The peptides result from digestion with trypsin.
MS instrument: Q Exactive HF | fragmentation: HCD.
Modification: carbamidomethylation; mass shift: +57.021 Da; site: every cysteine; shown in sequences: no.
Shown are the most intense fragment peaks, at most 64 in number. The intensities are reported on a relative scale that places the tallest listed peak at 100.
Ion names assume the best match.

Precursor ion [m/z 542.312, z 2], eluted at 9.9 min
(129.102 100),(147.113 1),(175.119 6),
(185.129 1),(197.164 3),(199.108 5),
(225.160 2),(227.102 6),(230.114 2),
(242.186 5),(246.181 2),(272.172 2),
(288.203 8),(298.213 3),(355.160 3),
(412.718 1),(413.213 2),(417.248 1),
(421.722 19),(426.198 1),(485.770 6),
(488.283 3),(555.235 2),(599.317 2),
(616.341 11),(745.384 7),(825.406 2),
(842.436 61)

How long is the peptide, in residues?
The peptide is 9 residues long.

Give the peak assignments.
175.119 y1 | 288.203 y2 | 417.248 y3 | 488.283 y4 | 616.341 y5 | 745.384 y6 | 842.436 y7 | 421.722 y7^2+ | 485.770 y8^2+ | 242.186 b2 | 599.317 y5-NH3 | 825.406 y7-NH3 | 412.718 y7-H2O^2+ | 413.213 y7-NH3^2+ | 225.160 b2-NH3 | 199.108 int. PE-CO | 227.102 int. PE | 355.160 int. PEQ | 426.198 int. PEQA

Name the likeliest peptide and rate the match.
1. IKPEQAELR: 0.99

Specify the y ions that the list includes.
y1, y2, y3, y4, y5, y6, y7 and y8.

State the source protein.
Uncharacterized protein (CHLRE_09g392867v5, A0A2K3DCH9), residues 3735 to 3743; it is shared, with other genes numbering 1.